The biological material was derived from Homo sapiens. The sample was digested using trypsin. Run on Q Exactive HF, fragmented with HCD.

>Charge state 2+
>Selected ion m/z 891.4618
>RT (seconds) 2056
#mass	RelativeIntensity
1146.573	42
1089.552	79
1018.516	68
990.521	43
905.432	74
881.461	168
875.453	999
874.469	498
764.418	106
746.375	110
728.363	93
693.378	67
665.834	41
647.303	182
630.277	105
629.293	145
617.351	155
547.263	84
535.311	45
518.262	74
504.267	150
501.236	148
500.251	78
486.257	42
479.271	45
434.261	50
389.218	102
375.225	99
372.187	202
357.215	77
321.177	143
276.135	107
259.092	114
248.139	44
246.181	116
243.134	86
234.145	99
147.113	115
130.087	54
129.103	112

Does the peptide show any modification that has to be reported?
No modifications to list.

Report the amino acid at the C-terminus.
Lysine, K.

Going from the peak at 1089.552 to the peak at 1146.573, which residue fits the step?
With a residue mass of 57.021, glycine (G) matches the gap of 57.021.

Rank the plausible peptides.
1) FRQDLMNIAGTTLSSK - 99%

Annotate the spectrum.
147.11 -> y1 | 234.15 -> y2 | 321.18 -> y3 | 434.26 -> y4 | 535.31 -> y5 | 693.38 -> y7 | 764.42 -> y8 | 547.26 -> b4 | 905.43 -> b7 | 1018.52 -> b8 | 1089.55 -> b9 | 1146.57 -> b10 | 129.10 -> y1-H2O | 130.09 -> y1-NH3 | 665.83 -> b12-H2O++ | 990.52 -> a8

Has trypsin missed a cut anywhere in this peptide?
Total missed: 1 (after R2).

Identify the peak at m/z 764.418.
The signal at m/z 764.418 corresponds to y8, namely the last 8 residues (AGTTLSSK), charge 1+.

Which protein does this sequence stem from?
T-complex protein 1 subunit beta (CCT2, P78371), residues 155 to 170.